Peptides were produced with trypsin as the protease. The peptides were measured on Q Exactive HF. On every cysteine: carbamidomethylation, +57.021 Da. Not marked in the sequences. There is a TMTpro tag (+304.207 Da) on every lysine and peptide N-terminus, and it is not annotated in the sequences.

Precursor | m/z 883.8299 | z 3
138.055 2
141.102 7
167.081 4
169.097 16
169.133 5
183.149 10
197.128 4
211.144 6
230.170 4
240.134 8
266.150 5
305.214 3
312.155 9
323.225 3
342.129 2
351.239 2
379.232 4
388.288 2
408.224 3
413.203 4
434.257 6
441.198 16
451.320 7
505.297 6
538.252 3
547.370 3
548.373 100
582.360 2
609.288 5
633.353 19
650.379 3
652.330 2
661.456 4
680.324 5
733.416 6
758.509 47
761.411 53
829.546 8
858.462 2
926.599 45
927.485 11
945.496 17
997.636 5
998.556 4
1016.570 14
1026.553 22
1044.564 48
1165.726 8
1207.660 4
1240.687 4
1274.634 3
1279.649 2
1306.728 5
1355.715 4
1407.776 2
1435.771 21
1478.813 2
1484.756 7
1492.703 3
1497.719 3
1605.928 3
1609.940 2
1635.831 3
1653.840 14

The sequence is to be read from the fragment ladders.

Precursor: m/z 883.8299; charge: 3+; neutral mass: 2648.468 Da.

y fragments, read from the C-terminus, starting with one water and one proton (19.018):
y1 451.320: +432.302 = K(+304.21)
y2 548.373: +97.053 = P
y3 661.456: +113.083 = L/I
y4 758.509: +97.053 = P
y5 829.546: +71.037 = A
y6 926.599: +97.053 = P
y7 997.636: +71.037 = A
y9 1165.726: +168.090 = maybe A + P; order not shown
y? 1605.928: +440.202 = residues not identified by this step
Final y -> MH+: 1043.55 = residues not identified by this step

b ladder from the N-terminus, baseline proton = 1.007:
b1 434.257: +433.250 = E with the terminal +304.21
b2 505.297: +71.040 = A
b3 633.353: +128.056 = Q
b4 761.411: +128.058 = Q
b5 858.462: +97.051 = P
b6 945.496: +87.034 = S
b7 1044.564: +99.068 = V
b9 1240.687: +196.123 = maybe P + V; order not shown
b10 1355.715: +115.028 = D
b11 1484.756: +129.041 = E

So far the sequence reads EAQQPSV<gap 196.123>DE<gap 168.090>APAPLPK, with masses in place of the unread parts. I and L are not distinguished.

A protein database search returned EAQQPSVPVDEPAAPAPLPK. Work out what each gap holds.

The gap of 196.123 is PV, calculated 196.121.
The gap of 168.090 is PA, calculated 168.090.
Total: 2648.467 Da calculated, 2648.468 Da from the precursor.

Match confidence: 0.99
Assignments:
y1+ +K 451.320
y2+ +P 548.373
y3+ +L 661.456
y4+ +P 758.509
y5+ +A 829.546
y6+ +P 926.599
y7+ +A 997.636
y9+ +PA 1165.726
y13+ 1605.928
b1+ +E 434.257
b2+ +A 505.297
b3+ +Q 633.353
b4+ +Q 761.411
b5+ +P 858.462
b6+ +S 945.496
b7+ +V 1044.564
b9+ +PV 1240.687
b10+ +D 1355.715
b11+ +E 1484.756
b6-H2O+ 927.485
b7-H2O+ 1026.553
b13-NH3+ 1635.831
a4+ 733.416
a7+ 1016.570
internal PA-CO 141.102
internal PA 169.097
internal VP-CO 169.133
internal PL-CO 183.149
internal VP 197.128
internal PL 211.144
internal PAA 240.134
internal PAP 266.150
internal PVD 312.155
internal DEP 342.129
internal PAPL 379.232
internal PAAPA 408.224
internal PVDE 441.198
internal PVDEP 538.252
internal PVDEPA 609.288
cleaved tag 305.214